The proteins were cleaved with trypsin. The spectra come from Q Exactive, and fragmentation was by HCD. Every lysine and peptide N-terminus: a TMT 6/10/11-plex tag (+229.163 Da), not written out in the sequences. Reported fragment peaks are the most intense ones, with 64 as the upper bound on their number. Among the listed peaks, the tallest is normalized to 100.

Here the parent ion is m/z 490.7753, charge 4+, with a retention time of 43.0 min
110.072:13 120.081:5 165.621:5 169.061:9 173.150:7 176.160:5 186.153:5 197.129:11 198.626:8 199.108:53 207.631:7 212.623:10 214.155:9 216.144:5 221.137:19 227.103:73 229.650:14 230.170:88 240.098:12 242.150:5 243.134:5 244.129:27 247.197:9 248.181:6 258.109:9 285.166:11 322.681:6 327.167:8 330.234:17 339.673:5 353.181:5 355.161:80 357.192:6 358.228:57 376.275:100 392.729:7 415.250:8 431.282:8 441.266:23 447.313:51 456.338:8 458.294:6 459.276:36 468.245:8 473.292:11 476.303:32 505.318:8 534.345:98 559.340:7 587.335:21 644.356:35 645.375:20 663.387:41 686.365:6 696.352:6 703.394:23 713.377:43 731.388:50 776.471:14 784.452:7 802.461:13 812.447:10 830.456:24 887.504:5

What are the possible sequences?
QTQGSVPEQLESAK
Confidence in the match: 99%

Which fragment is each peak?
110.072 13 ?
120.081 5 ?
165.621 5 ?
169.061 9 ?
173.150 7 ?
176.160 5 ?
186.153 5 ?
197.129 11 internal VP
198.626 8 ?
199.108 53 internal PE-CO
207.631 7 ?
212.623 10 ?
214.155 9 internal QL-CO
216.144 5 ?
221.137 19 ?
227.103 73 internal PE
229.650 14 ?
230.170 88 whole tag
240.098 12 internal EQ-H2O
242.150 5 internal QL
243.134 5 internal LE
244.129 27 internal GSV
247.197 9 ?
248.181 6 ?
258.109 9 internal EQ
285.166 11 ?
322.681 6 ?
327.167 8 ?
330.234 17 a1
339.673 5 ?
353.181 5 ?
355.161 80 internal PEQ
357.192 6 ?
358.228 57 b1
376.275 100 y1
392.729 7 ?
415.250 8 ?
431.282 8 a2
441.266 23 b2-H2O
447.313 51 y2
456.338 8 ?
458.294 6 ?
459.276 36 b2
468.245 8 internal PEQL
473.292 11 ?
476.303 32 ?
505.318 8 ?
534.345 98 y3
559.340 7 a3
587.335 21 b3
644.356 35 b4
645.375 20 y4-H2O
663.387 41 y4
686.365 6 ?
696.352 6 ?
703.394 23 a5
713.377 43 b5-H2O
731.388 50 b5
776.471 14 y5
784.452 7 ?
802.461 13 a6
812.447 10 b6-H2O
830.456 24 b6
887.504 5 y6-NH3

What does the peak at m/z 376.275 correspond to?
The signal at m/z 376.275 is annotated y1: the last residue (K), charge 1+.

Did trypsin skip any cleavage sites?
No, none.

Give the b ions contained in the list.
b1, b2, b3, b4, b5 and b6.

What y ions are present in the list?
y1, y2, y3, y4 and y5.